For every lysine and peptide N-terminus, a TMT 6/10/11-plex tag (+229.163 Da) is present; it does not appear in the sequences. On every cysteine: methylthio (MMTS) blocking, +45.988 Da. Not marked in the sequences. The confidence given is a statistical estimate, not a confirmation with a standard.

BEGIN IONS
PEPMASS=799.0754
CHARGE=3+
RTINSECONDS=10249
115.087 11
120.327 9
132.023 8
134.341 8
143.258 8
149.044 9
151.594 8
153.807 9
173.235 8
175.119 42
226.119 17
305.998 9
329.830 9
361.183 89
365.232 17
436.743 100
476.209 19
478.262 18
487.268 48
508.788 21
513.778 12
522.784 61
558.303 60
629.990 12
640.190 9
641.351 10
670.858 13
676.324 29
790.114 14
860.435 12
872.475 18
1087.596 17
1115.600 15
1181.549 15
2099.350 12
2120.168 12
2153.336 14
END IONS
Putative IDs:
* RGTGGVDTAAVGSVFDISN[+0.9840]ADR, fairly high, 90%
Mods: deamidation on N19
Molecular formula: C97[13C]4H164N29[15N]O37
Theoretical neutral mass: 2394.1978 Da
Explained intensity: 69%
From protein: Creatine kinase M-type (CKM, P00563)
Taxon: Oryctolagus cuniculus
Peak assignments:
175.119 y1
361.183 y3
436.743 b7²⁺
476.209 y4
478.262 b8-H2O²⁺
487.268 b8²⁺
513.778 b9-H2O²⁺
522.784 b9²⁺
558.303 b10²⁺
641.351 b5-NH3
670.858 b13-H2O²⁺
676.324 y6
872.475 b7
1115.600 b10
1181.549 y11

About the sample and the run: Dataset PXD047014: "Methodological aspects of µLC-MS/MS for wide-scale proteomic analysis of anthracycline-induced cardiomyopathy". Taxonomy: Oryctolagus cuniculus. The study tests whether microflow LC-MS/MS can replace nanoflow LC-MS/MS for deep TMT-based proteomics, applied to rabbit left ventricular myocardium from severe daunorubicin-induced cardiomyopathy. Three daunorubicin-treated and three saline control rabbits were TMT-labelled, pooled, and analysed after 1D or 2D (high-pH fractionation) separation. LV myocardium lysed in SDC/urea, TCEP/MMTS, acetone precipitation, Lys-C/trypsin digestion, TMT 10-plex labelling and pooling, high-pH reversed-phase fractionation, microflow (HALO C18, 1 mm) or nanoflow LC on Q Exactive Plus, positive mode MS2. Recorded for this sample: strain: New Zealand White; material: left ventricular myocardium; tmt channels: daunorubicin-treated and saline control, 3 animals each. The peptides result from digestion with trypsin. The fragments were produced by HCD.